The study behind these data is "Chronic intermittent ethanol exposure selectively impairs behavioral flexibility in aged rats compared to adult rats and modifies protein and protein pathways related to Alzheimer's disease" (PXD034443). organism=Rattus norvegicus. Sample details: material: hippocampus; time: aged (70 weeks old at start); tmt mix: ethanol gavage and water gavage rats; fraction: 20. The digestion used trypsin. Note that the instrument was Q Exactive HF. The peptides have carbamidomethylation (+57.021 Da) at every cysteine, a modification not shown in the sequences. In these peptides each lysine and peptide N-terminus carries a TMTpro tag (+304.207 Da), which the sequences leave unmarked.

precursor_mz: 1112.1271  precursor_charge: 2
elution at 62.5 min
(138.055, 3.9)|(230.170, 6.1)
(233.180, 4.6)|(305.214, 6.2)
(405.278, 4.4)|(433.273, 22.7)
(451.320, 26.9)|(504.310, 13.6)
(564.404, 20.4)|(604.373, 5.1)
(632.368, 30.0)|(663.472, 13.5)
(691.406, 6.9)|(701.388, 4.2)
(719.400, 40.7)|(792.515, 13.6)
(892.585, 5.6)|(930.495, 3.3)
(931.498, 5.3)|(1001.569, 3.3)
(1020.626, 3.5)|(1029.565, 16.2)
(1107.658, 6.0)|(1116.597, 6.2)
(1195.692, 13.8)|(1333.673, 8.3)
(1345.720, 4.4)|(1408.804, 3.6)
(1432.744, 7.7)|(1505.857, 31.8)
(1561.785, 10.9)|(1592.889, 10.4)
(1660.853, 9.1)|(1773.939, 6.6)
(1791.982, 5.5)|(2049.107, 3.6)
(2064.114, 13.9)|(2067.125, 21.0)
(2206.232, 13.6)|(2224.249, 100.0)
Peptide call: QAQSPGGVSSEVEVLK
How sure: high, 99%
Alternative assignments: n/a
Mods: only the fixed ones; Molecular formula: C84[13C]14H165N21[15N]4O32; Error: -0.3 ppm; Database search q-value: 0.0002; Precursor neutral mass: 2222.240 Da; Order not shown by the fragments: P5-G7, E11-V12
Ion assignments:
mz,ion
305.214,whole tag
405.278,a1
433.273,b1
451.320,y1
504.310,b2
564.404,y2
604.373,a3
632.368,b3
663.472,y3
691.406,a4
701.388,b4-18
719.400,b4
792.515,y4
930.495,b7
1001.569,a8
1020.626,y6
1029.565,b8
1107.658,y7
1116.597,b9